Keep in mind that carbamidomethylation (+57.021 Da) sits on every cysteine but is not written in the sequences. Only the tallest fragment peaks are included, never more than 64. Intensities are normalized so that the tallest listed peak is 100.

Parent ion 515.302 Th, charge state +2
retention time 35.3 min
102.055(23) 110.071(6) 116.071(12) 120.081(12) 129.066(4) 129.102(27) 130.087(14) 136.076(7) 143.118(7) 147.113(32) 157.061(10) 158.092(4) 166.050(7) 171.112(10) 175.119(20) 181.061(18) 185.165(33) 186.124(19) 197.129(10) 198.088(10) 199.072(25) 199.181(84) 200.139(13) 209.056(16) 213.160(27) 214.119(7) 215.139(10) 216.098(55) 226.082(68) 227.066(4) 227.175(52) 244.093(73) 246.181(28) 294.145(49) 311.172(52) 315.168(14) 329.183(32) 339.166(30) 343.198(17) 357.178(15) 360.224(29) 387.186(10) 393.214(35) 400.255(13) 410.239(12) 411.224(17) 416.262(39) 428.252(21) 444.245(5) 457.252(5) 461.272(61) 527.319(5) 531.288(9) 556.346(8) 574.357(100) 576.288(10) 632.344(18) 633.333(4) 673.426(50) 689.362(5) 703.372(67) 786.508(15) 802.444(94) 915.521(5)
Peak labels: y1 +K (147.11), y2 +V (246.18), y3 +N (360.22), y4 +T (461.27), y5 +L (574.36), y6 +V (673.43), y7 +L (786.51), b2 +EN (244.09), b3 +L (357.18), y1-H2O (129.10), y1-NH3 (130.09), y3-NH3 (343.20), y4-NH3 (444.25), y5-H2O (556.35), b2-H2O (226.08), b2-NH3 (227.07), b3-H2O (339.17), a1 (102.06), a2 (216.10), a3 (329.18), int. LV-CO (185.17), int. NV-CO (186.12), int. LT-H2O (197.13), int. LV (213.16), int. NV (214.12), int. LT (215.14), int. TNV (315.17), int. VLTN (428.25)
Call: ENLVLTNVK [almost certain]
PTMs: none
Formula: C45H80N12O15
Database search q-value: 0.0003
Neutral mass: 1028.589 Da
Another precursor seems to contribute: ILVATDVAAR, charge 2, m/z 514.81; its peaks: y1 (175.12), b2 (227.18), y4 (416.26), y5 (531.29), y7 (703.37), y8 (802.44), y9 (915.52)

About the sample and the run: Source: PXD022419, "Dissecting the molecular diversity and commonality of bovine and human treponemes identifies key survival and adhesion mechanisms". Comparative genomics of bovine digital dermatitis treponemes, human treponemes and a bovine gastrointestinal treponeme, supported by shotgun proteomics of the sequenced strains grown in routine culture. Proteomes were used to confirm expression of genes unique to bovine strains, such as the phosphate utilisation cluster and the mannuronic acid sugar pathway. Sample details: organism: Treponema pedis; material: cell pellet. Proteolytic enzyme: trypsin. What were the spectra measured on? Q Exactive.